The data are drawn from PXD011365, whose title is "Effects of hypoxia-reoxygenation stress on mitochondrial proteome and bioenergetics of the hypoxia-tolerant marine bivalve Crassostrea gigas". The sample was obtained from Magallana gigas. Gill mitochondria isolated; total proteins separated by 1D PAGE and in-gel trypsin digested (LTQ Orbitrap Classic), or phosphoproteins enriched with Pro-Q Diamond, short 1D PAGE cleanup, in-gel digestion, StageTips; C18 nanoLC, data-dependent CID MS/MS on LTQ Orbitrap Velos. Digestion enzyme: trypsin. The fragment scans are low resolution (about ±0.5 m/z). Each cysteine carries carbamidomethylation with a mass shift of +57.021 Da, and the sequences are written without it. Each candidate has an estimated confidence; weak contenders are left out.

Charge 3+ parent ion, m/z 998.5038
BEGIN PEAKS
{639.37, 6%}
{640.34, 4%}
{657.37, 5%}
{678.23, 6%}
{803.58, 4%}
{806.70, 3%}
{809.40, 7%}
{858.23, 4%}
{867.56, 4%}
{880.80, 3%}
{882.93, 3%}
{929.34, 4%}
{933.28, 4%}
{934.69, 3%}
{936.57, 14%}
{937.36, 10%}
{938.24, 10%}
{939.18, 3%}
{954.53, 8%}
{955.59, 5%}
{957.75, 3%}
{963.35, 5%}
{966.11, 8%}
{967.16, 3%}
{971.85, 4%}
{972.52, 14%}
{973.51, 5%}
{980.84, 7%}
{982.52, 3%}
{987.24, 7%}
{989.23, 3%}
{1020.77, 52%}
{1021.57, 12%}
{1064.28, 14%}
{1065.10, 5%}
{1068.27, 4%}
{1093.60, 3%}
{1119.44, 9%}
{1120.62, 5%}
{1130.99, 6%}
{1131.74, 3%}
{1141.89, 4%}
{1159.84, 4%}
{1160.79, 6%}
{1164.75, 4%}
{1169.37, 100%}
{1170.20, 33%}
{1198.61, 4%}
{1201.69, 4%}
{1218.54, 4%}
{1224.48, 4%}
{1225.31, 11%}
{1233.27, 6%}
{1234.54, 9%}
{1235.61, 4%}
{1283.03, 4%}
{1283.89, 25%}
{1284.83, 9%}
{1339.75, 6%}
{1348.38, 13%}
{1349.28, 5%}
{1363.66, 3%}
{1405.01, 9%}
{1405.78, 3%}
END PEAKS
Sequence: GQLETQPLSPPLQKLEDFYMTDSISR (confidence 99%)
Chemical formula: C132H209N33O44S; Bond coverage: 11 of 25; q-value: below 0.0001; Measured neutral mass: 2992.490 Da; Stretches of unproven order: G1-Q2, P7-L8, P10-L15, F18-Y19, M20-R26
What each peak is:
m/z 1169.37: y(20)^2+
m/z 1020.77: y(17)^2+
m/z 1283.89: y(22)^2+
m/z 1064.28: y(18)^2+
m/z 936.57: b(9)-H2O
m/z 1348.38: y(23)^2+
m/z 1119.44: y(9)
m/z 1234.54: y(10)
m/z 1405.01: y(24)^2+
m/z 954.53: b(9)
m/z 809.40: y(7)
m/z 1233.27: y(21)^2+
m/z 639.37: b(6)-H2O
m/z 657.37: b(6)
m/z 955.59: b(9) 13C
m/z 867.56: b(8)
m/z 1235.61: y(10) 13C
m/z 1363.66: y(11)